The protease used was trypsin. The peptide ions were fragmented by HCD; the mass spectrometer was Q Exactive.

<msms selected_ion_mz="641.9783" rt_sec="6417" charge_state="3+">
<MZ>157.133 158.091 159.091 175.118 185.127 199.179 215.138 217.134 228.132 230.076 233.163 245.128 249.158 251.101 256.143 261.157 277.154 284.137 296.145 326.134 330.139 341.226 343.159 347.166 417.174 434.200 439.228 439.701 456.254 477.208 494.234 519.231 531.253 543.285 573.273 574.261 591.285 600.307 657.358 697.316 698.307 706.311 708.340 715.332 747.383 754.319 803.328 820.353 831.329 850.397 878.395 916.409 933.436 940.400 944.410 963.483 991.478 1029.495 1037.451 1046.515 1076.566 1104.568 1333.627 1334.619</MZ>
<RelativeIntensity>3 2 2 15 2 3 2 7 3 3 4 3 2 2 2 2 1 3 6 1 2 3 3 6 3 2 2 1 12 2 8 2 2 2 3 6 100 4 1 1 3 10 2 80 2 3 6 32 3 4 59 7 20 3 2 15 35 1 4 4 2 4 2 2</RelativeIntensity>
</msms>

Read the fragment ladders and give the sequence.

Converting the precursor at m/z 641.9783 (3+) to neutral mass gives 1922.913 Da.

The y ladder begins at 19.018 (water plus a proton) and is read from the C-terminus:
y1 175.118: +156.100 = R
y3 347.166: +172.048 = a gap that fits D + G (order open)
y4 494.234: +147.068 = F
y5 591.285: +97.051 = P
y6 706.311: +115.026 = D
y7 820.353: +114.042 = N
y8 933.436: +113.083 = L/I
y9 1046.515: +113.079 = L/I
The last y ion falls 877.41 short of MH+, which corresponds to an unread stretch

Reading the b ions from the N-terminus, with a proton (1.007) as the start:
b 341.226: +340.219 = an unread stretch
b 456.254: +115.028 = D
b 543.285: +87.031 = S
b 600.307: +57.022 = G
b 715.332: +115.025 = D
b 878.395: +163.063 = Y
b 991.478: +113.083 = L/I
b 1104.568: +113.090 = L/I
b 1333.627: +229.059 = a gap that fits D + N (order open)

Result: <gap 340.219>DSGDYLLNDPF<gap 172.048>R, incomplete where a mass is shown. Leu and Ile weigh the same, so both are written L.

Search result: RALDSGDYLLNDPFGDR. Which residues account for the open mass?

340.219 Da is RAL, whose residues add up to 340.222.
172.048 Da is GD, whose residues add up to 172.048.
The peptide's calculated mass is 1922.912 Da.

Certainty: 99%
Peak labels: [(157.133, "int AL-CO"), (158.091, "y1-NH3"), (175.118, "y1"), (185.127, "int AL"), (217.134, "int PF-CO"), (228.132, "int LN"), (230.076, "int ND"), (245.128, "int PF"), (249.158, "int YL-CO"), (277.154, "int YL"), (296.145, "y5++"), (330.139, "y3-NH3"), (341.226, "b3"), (343.159, "int LND"), (347.166, "y3"), (417.174, "int DPFG"), (439.228, "b4-NH3"), (439.701, "b8++"), (456.254, "b4"), (477.208, "y4-NH3"), (494.234, "y4"), (543.285, "b5"), (573.273, "y5-H2O"), (574.261, "y5-NH3"), (591.285, "y5"), (600.307, "b6"), (697.316, "b7-H2O"), (698.307, "b7-NH3"), (706.311, "y6"), (715.332, "b7"), (803.328, "y7-NH3"), (820.353, "y7"), (850.397, "a8"), (878.395, "b8"), (916.409, "y8-NH3"), (933.436, "y8"), (963.483, "a9"), (991.478, "b9"), (1029.495, "y9-NH3"), (1046.515, "y9"), (1076.566, "a10"), (1104.568, "b10"), (1333.627, "b12"), (1334.619, "b12 isotope")]